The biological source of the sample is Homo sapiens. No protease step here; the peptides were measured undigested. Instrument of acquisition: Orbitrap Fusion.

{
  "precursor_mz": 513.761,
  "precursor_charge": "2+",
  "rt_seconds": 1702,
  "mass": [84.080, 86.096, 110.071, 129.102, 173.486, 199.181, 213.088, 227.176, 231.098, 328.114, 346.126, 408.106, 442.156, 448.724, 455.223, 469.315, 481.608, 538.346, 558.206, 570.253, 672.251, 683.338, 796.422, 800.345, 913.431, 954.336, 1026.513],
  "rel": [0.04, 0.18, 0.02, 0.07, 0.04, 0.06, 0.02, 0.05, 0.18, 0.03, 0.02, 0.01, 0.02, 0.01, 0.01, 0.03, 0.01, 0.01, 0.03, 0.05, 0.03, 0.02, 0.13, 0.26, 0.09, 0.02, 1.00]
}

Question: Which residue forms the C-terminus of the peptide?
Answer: Aspartate, written D.

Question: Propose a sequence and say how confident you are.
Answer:
1. ILKNPDDPD 99%

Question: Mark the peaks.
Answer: 1026.513 precursor, 800.345 y7, 231.098 y2, 86.096 imm(L/I), 796.422 b7, 913.431 y8, 199.181 a2, 227.176 b2, 84.080 imm(K-NH3), 469.315 b4, 558.206 y5, 328.114 y3-H2O, 672.251 y6, 346.126 y3, 442.156 int NPDD, 213.088 y2-H2O, 455.223 int KNPD